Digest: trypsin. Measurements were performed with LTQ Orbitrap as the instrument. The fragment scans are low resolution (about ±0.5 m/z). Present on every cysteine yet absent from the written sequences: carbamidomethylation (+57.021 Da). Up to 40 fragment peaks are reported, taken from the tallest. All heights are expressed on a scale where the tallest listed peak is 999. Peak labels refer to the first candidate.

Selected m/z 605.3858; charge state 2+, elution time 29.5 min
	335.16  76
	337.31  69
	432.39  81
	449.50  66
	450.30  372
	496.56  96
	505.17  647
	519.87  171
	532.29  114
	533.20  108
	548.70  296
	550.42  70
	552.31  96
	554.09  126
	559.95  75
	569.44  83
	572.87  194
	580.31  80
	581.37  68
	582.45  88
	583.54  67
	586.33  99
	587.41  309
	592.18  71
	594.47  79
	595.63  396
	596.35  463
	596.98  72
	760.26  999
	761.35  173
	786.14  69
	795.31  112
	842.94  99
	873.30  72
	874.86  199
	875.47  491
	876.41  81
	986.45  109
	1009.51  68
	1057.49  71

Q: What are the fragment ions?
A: y3 +IAK(+6) 337.31, y7 760.26, y8 +D 875.47, y9 +K(+6) 1009.51, y9^2 505.17, y10^2 +S 548.70, b3 +LSK(+6) 335.16, b4 +D 450.30, b8 873.30, b9 +I 986.45, b10 +A 1057.49, y5-17 532.29, p-18^2 596.35, y7 13C 761.35, y8 13C 876.41

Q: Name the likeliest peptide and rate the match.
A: LSK(+6)DPNIVIAK(+6), probability 99%

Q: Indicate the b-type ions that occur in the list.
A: b3, b4, b8, b9 and b10.

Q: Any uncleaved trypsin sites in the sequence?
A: Missed cleavages: none.